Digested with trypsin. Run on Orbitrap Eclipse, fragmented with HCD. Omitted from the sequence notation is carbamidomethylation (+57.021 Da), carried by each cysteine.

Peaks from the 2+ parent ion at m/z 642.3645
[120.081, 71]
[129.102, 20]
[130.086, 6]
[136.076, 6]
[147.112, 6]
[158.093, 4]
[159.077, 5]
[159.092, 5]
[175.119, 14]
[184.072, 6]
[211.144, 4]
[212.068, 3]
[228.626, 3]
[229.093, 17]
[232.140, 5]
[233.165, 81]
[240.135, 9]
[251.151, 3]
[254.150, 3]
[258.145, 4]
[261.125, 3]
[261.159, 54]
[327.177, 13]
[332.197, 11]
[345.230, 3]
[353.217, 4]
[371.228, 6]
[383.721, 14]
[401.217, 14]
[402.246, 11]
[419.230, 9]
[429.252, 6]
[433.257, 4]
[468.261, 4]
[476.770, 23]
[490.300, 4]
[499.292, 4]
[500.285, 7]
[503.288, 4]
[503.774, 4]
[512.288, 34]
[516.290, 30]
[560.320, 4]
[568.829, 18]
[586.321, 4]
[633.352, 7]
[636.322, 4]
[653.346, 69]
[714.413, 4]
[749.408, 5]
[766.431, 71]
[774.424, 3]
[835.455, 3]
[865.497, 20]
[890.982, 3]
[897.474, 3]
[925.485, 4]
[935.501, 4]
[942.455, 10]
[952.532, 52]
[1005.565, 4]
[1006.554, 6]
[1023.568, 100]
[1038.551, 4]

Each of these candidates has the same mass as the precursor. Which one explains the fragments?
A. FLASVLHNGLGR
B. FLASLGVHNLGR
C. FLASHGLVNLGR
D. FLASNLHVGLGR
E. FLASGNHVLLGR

Option A: FLASVLHNGLGR.

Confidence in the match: 99%
Annotated peaks: 175.119 (y1), 232.140 (y2), 402.246 (y4), 516.290 (y5), 653.346 (y6), 327.177 (y6^2), 766.431 (y7), 383.721 (y7^2), 865.497 (y8), 433.257 (y8^2), 952.532 (y9), 476.770 (y9^2), 1023.568 (y10), 512.288 (y10^2), 568.829 (y11^2), 261.159 (b2), 332.197 (b3), 419.230 (b4), 158.093 (y1-NH3), 636.322 (y6-NH3), 749.408 (y7-NH3), 935.501 (y9-NH3), 468.261 (y9-NH3^2), 1005.565 (y10-H2O), 1006.554 (y10-NH3), 503.288 (y10-H2O^2), 503.774 (y10-NH3^2), 560.320 (y11-NH3^2), 401.217 (b4-H2O), 500.285 (b5-H2O), 233.165 (a2), 633.352 (parent-H2O^2), 159.077 (int(AS)), 240.135 (int(ASV-H2O)), 251.151 (int(LH)), 258.145 (int(ASV)), 371.228 (int(LASV)), 120.081 (immonium F)